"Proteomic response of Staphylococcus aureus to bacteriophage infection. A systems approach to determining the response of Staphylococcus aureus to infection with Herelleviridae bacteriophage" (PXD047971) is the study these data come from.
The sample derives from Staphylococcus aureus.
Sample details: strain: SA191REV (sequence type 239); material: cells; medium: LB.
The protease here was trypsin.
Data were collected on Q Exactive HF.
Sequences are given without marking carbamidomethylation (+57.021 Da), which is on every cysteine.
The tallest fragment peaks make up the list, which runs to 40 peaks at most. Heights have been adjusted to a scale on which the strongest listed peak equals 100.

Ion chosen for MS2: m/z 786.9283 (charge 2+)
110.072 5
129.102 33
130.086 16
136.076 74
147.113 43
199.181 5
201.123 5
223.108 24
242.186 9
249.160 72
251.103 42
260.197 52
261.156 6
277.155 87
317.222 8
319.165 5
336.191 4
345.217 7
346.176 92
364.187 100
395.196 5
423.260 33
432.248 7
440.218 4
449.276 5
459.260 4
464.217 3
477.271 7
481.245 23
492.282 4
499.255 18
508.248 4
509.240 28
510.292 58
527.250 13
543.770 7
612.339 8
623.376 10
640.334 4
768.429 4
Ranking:
  LIGHDIDHNALLNK: good
Mods: none; Monoisotopic mass: 1571.8420 Da; Error: +0.0 ppm; Intensity explained: 21%; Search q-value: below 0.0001; Measured neutral mass: 1571.842 Da
What each peak is: 510.29: y9-H2O²⁺; 147.11: y1; 129.10: y1-H2O; 499.26: b9-H2O²⁺; 130.09: y1-NH3; 543.77: b10²⁺; 261.16: y2; 199.18: a2; 110.07: immonium H; 508.25: b9²⁺